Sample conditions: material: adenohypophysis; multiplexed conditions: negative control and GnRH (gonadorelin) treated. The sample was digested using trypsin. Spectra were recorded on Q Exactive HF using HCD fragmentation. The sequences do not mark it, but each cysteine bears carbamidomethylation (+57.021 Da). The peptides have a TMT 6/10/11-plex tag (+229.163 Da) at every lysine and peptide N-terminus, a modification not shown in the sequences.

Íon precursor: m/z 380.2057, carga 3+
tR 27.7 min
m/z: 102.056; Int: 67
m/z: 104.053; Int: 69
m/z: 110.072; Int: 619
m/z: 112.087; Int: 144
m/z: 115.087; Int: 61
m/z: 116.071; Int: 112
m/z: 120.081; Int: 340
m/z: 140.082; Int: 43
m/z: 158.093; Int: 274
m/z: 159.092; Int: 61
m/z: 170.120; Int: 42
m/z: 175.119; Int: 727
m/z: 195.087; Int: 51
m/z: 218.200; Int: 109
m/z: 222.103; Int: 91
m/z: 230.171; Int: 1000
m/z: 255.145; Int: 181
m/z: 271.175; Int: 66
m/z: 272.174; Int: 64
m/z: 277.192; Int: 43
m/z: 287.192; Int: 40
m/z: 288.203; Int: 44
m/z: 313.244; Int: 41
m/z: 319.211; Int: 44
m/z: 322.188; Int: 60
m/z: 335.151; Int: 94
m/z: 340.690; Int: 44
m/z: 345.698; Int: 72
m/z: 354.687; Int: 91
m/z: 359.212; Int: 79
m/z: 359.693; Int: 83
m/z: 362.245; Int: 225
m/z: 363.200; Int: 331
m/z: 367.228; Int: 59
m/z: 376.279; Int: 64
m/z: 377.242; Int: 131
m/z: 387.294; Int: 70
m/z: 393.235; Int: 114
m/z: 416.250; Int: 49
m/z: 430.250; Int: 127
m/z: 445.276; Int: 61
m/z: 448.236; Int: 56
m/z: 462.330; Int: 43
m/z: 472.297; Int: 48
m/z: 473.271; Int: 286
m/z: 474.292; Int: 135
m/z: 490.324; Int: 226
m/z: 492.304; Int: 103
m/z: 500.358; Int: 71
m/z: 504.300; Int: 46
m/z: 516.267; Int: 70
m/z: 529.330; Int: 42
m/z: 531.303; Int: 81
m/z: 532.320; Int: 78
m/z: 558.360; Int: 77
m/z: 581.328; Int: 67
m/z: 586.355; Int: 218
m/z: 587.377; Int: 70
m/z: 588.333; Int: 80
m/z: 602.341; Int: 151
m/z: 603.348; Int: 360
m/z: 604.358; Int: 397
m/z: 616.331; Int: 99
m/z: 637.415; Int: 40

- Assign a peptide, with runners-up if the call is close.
  YVMGHFR - firm

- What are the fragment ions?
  [(175.119, "y1"), (322.188, "y2"), (516.267, "y4"), (393.235, "b1"), (492.304, "b2"), (158.093, "y1-NH3"), (474.292, "b2-H2O"), (104.053, "imm(M)"), (110.072, "imm(H)"), (112.087, "imm(R-NH3)"), (120.081, "imm(F)"), (230.171, "cleaved tag")]

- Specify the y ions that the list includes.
  y1, y2 and y4.

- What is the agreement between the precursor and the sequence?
  We calculate m/z 380.2058, so the error is -0.3 ppm.